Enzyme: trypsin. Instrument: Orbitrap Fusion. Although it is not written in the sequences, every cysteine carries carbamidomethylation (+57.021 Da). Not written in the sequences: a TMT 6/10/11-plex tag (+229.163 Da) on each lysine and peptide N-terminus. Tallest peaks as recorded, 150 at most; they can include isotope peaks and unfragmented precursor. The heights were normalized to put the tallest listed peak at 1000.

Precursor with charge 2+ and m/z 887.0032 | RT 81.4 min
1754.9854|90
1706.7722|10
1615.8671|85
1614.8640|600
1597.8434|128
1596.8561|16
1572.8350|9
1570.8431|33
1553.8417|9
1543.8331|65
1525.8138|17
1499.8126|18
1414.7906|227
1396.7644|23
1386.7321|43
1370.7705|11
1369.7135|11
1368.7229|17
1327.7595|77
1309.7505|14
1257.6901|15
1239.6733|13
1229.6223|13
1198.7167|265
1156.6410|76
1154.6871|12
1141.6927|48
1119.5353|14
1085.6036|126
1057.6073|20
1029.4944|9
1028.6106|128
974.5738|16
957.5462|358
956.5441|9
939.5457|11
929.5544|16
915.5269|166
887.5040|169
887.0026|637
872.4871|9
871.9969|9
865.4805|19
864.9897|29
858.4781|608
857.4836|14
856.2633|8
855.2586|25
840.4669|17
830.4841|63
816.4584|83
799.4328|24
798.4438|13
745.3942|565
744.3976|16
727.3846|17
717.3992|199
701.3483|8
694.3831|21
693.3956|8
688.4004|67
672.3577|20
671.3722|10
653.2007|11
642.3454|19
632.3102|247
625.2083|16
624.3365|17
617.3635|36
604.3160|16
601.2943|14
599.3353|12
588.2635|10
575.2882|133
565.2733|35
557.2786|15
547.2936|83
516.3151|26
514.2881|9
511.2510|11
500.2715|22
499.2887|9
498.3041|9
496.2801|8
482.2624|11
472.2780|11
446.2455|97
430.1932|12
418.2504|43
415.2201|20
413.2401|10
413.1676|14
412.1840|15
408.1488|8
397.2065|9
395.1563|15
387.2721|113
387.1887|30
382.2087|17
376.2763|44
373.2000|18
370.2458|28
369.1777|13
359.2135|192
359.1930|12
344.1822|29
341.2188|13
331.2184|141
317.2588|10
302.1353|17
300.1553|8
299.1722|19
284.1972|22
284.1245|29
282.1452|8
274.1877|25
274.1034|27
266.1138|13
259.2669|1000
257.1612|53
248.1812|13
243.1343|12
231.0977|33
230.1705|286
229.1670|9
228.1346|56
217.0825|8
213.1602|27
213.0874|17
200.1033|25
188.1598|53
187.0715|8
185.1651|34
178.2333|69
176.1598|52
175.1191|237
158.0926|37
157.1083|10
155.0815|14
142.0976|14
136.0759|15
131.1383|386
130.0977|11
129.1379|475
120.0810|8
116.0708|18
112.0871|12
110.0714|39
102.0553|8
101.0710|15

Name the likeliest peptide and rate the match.
ESEGLIVQATELVR - very high, 99%

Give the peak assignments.
175.1191 (y1), 274.1877 (y2), 387.2721 (y3), 516.3151 (y4), 617.3635 (y5), 688.4004 (y6), 816.4584 (y7), 915.5269 (y8), 1028.6106 (y9), 1141.6927 (y10), 1198.7167 (y11), 1327.7595 (y12), 1414.7906 (y13), 359.2135 (b1), 446.2455 (b2), 575.2882 (b3), 632.3102 (b4), 745.3942 (b5), 858.4781 (b6), 957.5462 (b7), 1085.6036 (b8), 1156.6410 (b9), 1257.6901 (b10), 1386.7321 (b11), 1499.8126 (b12), 157.1083 (y1-18), 158.0926 (y1-17), 257.1612 (y2-17), 370.2458 (y3-17), 498.3041 (y4-18), 499.2887 (y4-17), 671.3722 (y6-17), 798.4438 (y7-18), 799.4328 (y7-17), 1309.7505 (y12-18), 557.2786 (b3-18), 727.3846 (b5-18), 840.4669 (b6-18), 1239.6733 (b10-18), 1368.7229 (b11-18), 331.2184 (a1), 418.2504 (a2), 547.2936 (a3), 604.3160 (a4), 717.3992 (a5), 830.4841 (a6), 929.5544 (a7), 1057.6073 (a8), 887.0026 (precursor^2+), 185.1651 (internal-IV-28), 187.0715 (internal-EG), 200.1033 (internal-QA), 213.0874 (internal-TE-18), 213.1602 (internal-IV), 217.0825 (internal-SE), 228.1346 (internal-VQ), 231.0977 (internal-TE), 243.1343 (internal-EL), 274.1034 (internal-SEG), 282.1452 (internal-EGL-18), 284.1245 (internal-ATE-18), 284.1972 (internal-GLI), 299.1722 (internal-VQA), 300.1553 (internal-EGL), 302.1353 (internal-ATE), 341.2188 (internal-IVQ), 344.1822 (internal-TEL), 387.1887 (internal-SEGL), 413.2401 (internal-EGLI), 415.2201 (internal-ATEL), 430.1932 (internal-QATE), 101.0710 (imm. Q), 102.0553 (imm. E), 112.0871 (imm. R-17), 230.1705 (whole tag), 129.1379 (reporter), 131.1383 (reporter), 887.5040 (precursor^2+ isotope)

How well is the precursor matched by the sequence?
Error in ppm: +2.0 (calculated m/z 887.0014).

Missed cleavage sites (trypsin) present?
None present.

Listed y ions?
y1, y2, y3, y4, y5, y6, y7, y8, y9, y10, y11, y12 and y13.